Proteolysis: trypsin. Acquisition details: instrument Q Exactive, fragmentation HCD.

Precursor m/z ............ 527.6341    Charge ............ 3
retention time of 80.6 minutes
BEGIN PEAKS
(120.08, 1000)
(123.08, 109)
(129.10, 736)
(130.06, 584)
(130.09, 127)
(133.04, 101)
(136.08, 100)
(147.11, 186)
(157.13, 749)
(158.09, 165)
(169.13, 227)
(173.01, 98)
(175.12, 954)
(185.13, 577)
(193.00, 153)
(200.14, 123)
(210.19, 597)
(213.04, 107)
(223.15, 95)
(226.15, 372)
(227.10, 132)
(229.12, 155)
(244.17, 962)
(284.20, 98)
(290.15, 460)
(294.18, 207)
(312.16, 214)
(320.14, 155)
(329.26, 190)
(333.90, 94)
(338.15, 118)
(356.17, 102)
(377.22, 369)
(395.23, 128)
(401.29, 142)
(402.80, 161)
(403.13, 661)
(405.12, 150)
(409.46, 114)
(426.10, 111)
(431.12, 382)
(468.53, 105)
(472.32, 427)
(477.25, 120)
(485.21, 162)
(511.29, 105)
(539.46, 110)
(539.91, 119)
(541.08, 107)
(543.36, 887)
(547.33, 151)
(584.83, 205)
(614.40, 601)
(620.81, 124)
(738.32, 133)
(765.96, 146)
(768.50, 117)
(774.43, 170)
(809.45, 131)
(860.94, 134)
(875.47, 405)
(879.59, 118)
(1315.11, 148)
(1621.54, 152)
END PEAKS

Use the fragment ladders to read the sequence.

The precursor at m/z 527.6341 with charge 3+ has a neutral mass of 1579.880 Da.

We read the y series from the C-terminus, starting from water plus a proton (19.018):
y1 175.12: +156.10 = R
y3 401.29: +226.17 = maybe L/I + L/I
y4 472.32: +71.03 = A
y5 543.36: +71.04 = A
y6 614.40: +71.04 = A
y7 774.43: +160.03 = C(+57.02)
y8 875.47: +101.04 = T
How far from the last y ion to MH+? 705.42 = a gap of unknown composition

Starting from a proton (1.007), the b series reads from the N-terminus:
b2 185.13: +184.12 = a gap that could be A + L/I
b3 284.20: +99.07 = V

Joining the ladders at b 284.20 and y 875.47: 422.23 = a gap of unknown composition

Putting the steps together: [184.12]V[422.23]TC(+57.02)AAA[226.17]R. This is not a full sequence.

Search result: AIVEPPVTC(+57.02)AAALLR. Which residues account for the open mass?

184.12 = AI (calculated 184.121)
422.23 = EPPV (calculated 422.217)
226.17 = LL (calculated 226.168)
Its calculated mass is 1579.876 Da, and the precursor gives 1579.880.

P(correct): 99%
Marked peaks:
| m/z | ion |
|---|---|
| 133.04 | imm C(cam) |
| 157.13 | a2+ |
| 158.09 | y1-NH3+ |
| 175.12 | y1+ |
| 185.13 | b2+ |
| 284.20 | b3+ |
| 294.18 | PPV internal |
| 395.23 | b4-H2O+ |
| 401.29 | y3+ |
| 472.32 | y4+ |
| 543.36 | y5+ |
| 584.83 | y11++ |
| 614.40 | y6+ |
| 774.43 | y7+ |
| 875.47 | y8+ |